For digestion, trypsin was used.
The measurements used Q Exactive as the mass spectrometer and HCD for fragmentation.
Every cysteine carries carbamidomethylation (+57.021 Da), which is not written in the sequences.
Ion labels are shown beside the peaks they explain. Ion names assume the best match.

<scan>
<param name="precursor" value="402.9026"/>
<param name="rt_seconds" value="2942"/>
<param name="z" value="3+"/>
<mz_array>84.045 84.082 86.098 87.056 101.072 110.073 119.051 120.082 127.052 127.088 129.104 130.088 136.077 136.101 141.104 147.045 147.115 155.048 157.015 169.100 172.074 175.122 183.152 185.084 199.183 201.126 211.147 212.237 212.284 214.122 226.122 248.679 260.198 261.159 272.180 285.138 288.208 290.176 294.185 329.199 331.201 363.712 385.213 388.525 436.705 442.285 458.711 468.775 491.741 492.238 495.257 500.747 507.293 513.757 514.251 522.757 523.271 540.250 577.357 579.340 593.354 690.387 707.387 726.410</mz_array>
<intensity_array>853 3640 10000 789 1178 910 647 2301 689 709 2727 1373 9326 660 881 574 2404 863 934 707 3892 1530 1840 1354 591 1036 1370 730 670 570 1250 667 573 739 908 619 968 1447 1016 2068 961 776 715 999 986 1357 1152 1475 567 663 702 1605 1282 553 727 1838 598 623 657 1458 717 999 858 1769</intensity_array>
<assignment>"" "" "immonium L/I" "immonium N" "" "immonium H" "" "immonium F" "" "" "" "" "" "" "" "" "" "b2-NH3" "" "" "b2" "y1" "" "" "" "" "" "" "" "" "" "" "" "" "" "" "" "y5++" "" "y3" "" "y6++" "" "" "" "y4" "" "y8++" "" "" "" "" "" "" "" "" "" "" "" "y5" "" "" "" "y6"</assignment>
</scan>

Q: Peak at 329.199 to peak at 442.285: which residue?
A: The interval measures 113.086 and matches leucine or isoleucine (L/I), residue mass 113.084.

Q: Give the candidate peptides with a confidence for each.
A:
  GNVPIFHIPGR [secure]

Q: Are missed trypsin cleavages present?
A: It has none.

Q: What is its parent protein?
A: Pre-mRNA-splicing factor ATP-dependent RNA helicase PRP16 (DHX38, Q92620), residues 697 to 707.

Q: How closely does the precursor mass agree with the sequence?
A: The theoretical m/z is 402.8963, which gives an error of +15.8 ppm.

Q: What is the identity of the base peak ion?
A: Ion immonium L/I is the peak at m/z 86.098: the immonium ion of leucine or isoleucine.